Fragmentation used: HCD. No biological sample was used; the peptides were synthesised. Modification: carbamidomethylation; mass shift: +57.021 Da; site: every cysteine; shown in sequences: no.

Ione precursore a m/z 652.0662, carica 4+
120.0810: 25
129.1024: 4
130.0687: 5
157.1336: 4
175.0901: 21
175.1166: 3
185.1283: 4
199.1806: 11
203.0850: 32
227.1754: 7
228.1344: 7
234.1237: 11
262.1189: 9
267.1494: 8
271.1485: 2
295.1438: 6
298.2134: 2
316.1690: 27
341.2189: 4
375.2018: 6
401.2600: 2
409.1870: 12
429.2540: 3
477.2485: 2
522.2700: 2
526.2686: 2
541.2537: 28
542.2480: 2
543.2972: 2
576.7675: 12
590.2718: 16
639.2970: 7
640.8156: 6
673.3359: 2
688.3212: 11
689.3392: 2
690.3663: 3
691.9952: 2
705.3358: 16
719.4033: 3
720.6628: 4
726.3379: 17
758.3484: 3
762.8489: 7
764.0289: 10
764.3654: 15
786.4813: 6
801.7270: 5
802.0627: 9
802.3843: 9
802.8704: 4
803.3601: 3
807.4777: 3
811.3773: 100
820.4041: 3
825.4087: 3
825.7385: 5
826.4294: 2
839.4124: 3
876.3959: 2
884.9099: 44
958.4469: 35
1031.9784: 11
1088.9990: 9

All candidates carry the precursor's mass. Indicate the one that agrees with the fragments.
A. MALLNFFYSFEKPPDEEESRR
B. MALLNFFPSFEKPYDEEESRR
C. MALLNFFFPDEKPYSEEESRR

Choice C, MALLNFFFPDEKPYSEEESRR. The matched b and y ions number 17 for A, 18 for B and 23 for C.

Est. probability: 99%
Ion assignments: 175.1166 [y1], 576.7675 [y9++], 640.8156 [y10++], 705.3358 [y11++], 762.8489 [y12++], 811.3773 [y13++], 541.2537 [y13+++], 884.9099 [y14++], 590.2718 [y14+++], 958.4469 [y15++], 639.2970 [y15+++], 1031.9784 [y16++], 688.3212 [y16+++], 1088.9990 [y17++], 726.3379 [y17+++], 764.0289 [y18+++], 801.7270 [y19+++], 825.4087 [y20+++], 203.0850 [b2], 316.1690 [b3], 429.2540 [b4], 543.2972 [b5], 690.3663 [b6], 802.8704 [y13-NH3++], 876.3959 [y14-NH3++], 526.2686 [b5-NH3], 673.3359 [b6-NH3], 820.4041 [b7-NH3], 175.0901 [a2], 401.2600 [a4], 157.1336 [internal AL-CO], 185.1283 [internal AL], 199.1806 [internal LL-CO], 227.1754 [internal LL], 228.1344 [internal LN], 234.1237 [internal NF-CO], 262.1189 [internal NF], 267.1494 [internal FF-CO], 295.1438 [internal FF], 298.2134 [internal ALL], 341.2189 [internal LLN], 375.2018 [internal LNF], 409.1870 [internal NFF], 522.2700 [internal LNFF], 120.0810 [Imm-F], 764.3654 [y18+++ iso1], 802.0627 [y19+++ iso1], 825.7385 [y20+++ iso1]